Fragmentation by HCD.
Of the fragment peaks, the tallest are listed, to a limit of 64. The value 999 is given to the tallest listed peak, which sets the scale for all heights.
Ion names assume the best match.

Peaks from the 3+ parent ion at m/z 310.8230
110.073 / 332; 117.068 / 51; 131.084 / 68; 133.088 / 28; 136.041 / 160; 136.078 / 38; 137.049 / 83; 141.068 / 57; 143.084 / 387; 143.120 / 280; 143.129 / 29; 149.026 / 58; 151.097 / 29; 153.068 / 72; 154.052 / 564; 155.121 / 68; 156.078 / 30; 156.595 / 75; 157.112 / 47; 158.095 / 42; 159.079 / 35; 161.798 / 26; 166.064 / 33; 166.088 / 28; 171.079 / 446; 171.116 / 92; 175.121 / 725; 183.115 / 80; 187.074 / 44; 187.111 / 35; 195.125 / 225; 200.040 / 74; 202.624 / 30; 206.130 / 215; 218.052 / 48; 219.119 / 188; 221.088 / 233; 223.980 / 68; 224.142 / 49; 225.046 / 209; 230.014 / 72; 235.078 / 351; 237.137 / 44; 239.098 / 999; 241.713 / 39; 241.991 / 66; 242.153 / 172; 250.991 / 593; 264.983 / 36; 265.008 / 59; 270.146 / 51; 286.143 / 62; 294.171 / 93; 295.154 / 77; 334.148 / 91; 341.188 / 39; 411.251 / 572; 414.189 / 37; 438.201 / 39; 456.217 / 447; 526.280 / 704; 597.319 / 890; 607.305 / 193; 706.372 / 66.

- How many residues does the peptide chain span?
  Its length is 8 residues.

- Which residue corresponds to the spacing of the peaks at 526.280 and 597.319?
  The match is alanine (A): gap 71.039, residue mass 71.037.

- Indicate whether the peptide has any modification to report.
  Yes. To report: oxidation on M2.

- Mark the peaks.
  {"y1 +R": 175.121, "y2^2 +H": 156.595, "y3 +V": 411.251, "y3^2": 206.130, "y4 +D": 526.280, "y5 +A": 597.319, "b2 +SM(ox)": 235.078, "b3 +V": 334.148, "y1-H2O": 157.112, "y1-NH3": 158.095, "y2-H2O": 294.171, "y2-NH3": 295.154, "b2-CH4SO": 171.079, "b3-CH4SO": 270.146, "b4-CH4SO": 341.188, "b5-CH4SO": 456.217, "int. VAD": 286.143, "immonium H": 110.073}

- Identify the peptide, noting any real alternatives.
  SM(ox)VADVHR, 99%

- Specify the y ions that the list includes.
  y1, y2, y3, y4 and y5.

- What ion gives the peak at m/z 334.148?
  m/z 334.148 is due to b3, that is, the first 3 residues (SMV), charge 1+.

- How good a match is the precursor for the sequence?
  Calc. m/z 310.8202, error +8.9 ppm.